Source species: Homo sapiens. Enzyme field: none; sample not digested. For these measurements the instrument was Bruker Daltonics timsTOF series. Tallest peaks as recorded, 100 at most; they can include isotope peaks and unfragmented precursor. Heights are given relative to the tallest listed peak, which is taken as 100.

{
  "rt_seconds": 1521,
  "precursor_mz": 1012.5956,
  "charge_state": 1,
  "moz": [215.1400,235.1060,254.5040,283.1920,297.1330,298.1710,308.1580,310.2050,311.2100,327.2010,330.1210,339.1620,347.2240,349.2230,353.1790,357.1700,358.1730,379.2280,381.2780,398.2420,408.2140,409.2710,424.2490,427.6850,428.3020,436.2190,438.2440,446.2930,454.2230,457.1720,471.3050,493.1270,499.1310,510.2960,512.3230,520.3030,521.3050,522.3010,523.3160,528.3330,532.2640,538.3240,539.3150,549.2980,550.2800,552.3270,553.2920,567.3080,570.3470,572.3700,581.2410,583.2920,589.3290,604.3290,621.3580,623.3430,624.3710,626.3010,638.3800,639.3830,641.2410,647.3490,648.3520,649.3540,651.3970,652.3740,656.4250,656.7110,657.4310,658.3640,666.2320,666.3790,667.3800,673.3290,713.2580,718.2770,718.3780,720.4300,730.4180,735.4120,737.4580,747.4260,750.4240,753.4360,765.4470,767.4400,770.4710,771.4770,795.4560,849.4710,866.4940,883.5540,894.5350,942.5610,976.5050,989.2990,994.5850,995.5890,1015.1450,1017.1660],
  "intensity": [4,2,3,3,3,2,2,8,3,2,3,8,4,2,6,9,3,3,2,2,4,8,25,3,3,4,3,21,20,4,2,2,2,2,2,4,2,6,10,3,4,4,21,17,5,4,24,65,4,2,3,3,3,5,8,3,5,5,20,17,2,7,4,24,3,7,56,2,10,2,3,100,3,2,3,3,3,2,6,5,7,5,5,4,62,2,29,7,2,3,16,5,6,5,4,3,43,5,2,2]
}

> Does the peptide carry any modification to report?
The answer is no.

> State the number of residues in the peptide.
Residues: 9.

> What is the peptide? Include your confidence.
{"EINPLVVTK": "99%"}

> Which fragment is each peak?
a2 (215.1400), internal PLV (310.2050), internal PLV iso1 (311.2100), y3 (347.2240), b3 (357.1700), b3 iso1 (358.1730), internal PLVV (409.2710), internal NPLV (424.2490), b4-H2O (436.2190), y4 (446.2930), b4 (454.2230), a5 (539.3150), b5-H2O (549.2980), b5-NH3 (550.2800), b5 (567.3080), a6 (638.3800), b6-NH3 (649.3540), y6 (656.4250), y6 iso1 (657.4310), b6 (666.3790), b6 iso1 (667.3800), a7 (737.4580), b7-H2O (747.4260), y7-NH3 (753.4360), b7 (765.4470), y7 (770.4710), y7 iso1 (771.4770), b8-NH3 (849.4710), b8 (866.4940), y8 (883.5540), p-H2O (994.5850), p-H2O iso1 (995.5890)

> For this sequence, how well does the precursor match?
Expected m/z 1012.6037; deviation -8.0 ppm.

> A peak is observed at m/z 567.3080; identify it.
It is b5 at m/z 567.3080: the first 5 residues (EINPL), charge 1+.

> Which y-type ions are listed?
y3, y4, y6, y7 and y8.